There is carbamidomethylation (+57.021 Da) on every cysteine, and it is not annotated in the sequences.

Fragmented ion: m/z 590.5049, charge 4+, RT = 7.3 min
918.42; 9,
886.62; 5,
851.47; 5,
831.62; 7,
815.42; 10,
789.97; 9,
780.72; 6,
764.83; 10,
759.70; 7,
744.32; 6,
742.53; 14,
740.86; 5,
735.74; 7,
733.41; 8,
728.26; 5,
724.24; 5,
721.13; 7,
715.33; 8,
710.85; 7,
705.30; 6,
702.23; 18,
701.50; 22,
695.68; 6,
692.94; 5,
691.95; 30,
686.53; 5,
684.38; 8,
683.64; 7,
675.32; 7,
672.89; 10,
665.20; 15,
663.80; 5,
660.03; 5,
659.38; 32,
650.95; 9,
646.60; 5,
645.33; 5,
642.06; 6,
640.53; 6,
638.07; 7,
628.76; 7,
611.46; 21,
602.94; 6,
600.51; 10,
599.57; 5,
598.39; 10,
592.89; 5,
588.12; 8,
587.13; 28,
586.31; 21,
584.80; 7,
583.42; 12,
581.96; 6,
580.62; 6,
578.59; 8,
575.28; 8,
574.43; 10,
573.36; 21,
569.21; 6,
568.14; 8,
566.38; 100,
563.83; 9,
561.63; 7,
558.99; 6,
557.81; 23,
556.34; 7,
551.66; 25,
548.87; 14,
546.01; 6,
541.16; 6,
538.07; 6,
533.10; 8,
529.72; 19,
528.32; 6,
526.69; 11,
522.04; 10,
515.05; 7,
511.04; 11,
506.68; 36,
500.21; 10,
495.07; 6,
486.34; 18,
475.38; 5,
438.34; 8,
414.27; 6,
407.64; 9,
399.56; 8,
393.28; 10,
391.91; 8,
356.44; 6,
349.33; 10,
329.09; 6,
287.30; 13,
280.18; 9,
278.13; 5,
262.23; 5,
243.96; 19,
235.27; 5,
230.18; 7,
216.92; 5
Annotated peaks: prec-H3PO4++++ at 566.38, y14+++ at 506.68, y19-H3PO4+++ at 659.38, y19+++ at 691.95, y5 at 573.36, prec-H2O++++ at 586.31, y4 at 486.34, b3 at 287.30, y11++ at 598.39, y5 M+1 at 574.43, y3 at 349.33, y18+++ at 672.89, b14++ at 715.33, b7 at 675.32, b8-H3PO4 at 744.32, y2 at 262.23
Top hit: GTKGSEDS(ph)PPKHAGNNESHSSR
How sure: probable
Alternatives: GTKGS(ph)EDSPPKHAGNNESHSSR (outside chance)
Calculated mass: 2357.9986 Da; Precursor error: -3.4 ppm; Backbone bonds with an ion: 10 of 21; Taxon: Homo sapiens; Order not shown by the fragments: G1-K3, S5-D7, P9-K11, H12-G14, N15-E17, S21-R22

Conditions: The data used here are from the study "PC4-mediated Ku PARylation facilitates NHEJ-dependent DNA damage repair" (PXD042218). Taxonomy: Homo sapiens. The sample: strain: Huh7; material: cell lysate; treatment: immunoprecipitation with anti-PC4 antibody; extract: anti-PC4 immunoprecipitate. The proteins were cleaved with trypsin. Spectra were recorded on Orbitrap Fusion using HCD fragmentation. The fragment scans are low resolution (about ±0.5 m/z).